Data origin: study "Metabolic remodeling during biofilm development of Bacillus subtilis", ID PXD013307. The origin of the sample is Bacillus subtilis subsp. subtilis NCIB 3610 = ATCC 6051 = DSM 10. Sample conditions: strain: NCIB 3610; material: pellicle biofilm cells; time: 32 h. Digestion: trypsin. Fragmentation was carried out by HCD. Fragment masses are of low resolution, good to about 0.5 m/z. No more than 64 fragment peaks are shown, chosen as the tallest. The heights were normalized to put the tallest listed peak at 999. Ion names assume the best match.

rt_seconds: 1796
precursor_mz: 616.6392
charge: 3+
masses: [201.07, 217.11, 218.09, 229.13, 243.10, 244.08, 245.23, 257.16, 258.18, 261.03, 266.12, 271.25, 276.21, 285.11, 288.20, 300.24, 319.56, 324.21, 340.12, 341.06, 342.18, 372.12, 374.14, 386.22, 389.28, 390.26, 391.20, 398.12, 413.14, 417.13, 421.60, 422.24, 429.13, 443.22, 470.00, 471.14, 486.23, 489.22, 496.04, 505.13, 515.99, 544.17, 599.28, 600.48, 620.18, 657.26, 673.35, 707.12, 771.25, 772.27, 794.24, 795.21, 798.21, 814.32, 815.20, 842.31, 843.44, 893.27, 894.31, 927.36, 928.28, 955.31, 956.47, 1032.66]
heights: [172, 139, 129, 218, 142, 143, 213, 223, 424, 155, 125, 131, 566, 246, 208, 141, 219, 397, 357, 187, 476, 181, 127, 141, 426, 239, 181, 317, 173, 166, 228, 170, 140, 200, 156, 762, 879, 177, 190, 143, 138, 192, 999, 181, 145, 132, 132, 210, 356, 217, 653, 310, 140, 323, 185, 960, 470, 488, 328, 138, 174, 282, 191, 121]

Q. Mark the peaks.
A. y5 505.13, y6 +D 620.18, y7 +S 707.12, y8 +S 794.24, y9 +V 893.27, b4 544.17, b5 +L 657.26, b6 +N 771.25, b6(2+) 386.22, b7 +A 842.31, b7(2+) 421.60, b8 +I 955.31, y2-17 201.07, y4-18 372.12, a2 258.18, y8(2+) or b3-17 398.12, b6 isotope 772.27, y8 isotope 795.21, b7 isotope 843.44, y9 isotope 894.31, b8 isotope 956.47

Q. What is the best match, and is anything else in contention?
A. EREELNAIVSSDDATAK
Confidence: 0.99
Also possible: none

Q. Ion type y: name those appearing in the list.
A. y5, y6, y7, y8 and y9.

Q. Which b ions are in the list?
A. b4, b5, b6, b7 and b8.

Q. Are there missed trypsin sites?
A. 1 skipped, after R2.

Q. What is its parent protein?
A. Stage III sporulation protein AH (spoIIIAH, P49785), residues 120 to 136.